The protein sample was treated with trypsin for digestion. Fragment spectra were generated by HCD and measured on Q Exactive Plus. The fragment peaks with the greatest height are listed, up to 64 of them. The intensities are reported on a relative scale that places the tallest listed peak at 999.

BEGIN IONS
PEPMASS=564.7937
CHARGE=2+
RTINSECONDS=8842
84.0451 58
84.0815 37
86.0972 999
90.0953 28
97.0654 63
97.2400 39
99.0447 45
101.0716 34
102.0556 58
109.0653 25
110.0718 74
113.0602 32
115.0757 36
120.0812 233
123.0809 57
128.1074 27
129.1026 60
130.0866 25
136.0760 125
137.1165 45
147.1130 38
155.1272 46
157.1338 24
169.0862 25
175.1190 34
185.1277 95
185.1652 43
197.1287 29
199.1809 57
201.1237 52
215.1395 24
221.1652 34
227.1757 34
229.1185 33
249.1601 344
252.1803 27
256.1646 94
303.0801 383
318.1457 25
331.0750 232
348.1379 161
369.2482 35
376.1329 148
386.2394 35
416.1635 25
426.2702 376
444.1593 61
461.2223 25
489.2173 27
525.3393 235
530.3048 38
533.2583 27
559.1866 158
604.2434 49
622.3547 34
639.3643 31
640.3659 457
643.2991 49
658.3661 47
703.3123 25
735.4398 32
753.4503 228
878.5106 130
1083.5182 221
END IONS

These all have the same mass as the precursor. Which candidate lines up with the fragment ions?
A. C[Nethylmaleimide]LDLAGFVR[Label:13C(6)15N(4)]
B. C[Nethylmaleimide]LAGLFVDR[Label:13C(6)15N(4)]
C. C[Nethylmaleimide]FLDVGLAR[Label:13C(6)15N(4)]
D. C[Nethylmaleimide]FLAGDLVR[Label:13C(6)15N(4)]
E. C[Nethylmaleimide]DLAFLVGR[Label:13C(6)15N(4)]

C = C[Nethylmaleimide]FLDVGLAR[Label:13C(6)15N(4)].

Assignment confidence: 0.99
Annotation: 185.1277 is y1, 256.1646 is y2, 369.2482 is y3, 426.2702 is y4, 525.3393 is y5, 640.3659 is y6, 753.4503 is y7, 376.1329 is b2, 489.2173 is b3, 604.2434 is b4, 703.3123 is b5, 622.3547 is y6-H2O, 735.4398 is y7-H2O, 348.1379 is a2, 461.2223 is a3, 201.1237 is internal LD-CO, 229.1185 is internal LD, 86.0972 is Imm-L/I, 120.0812 is Imm-F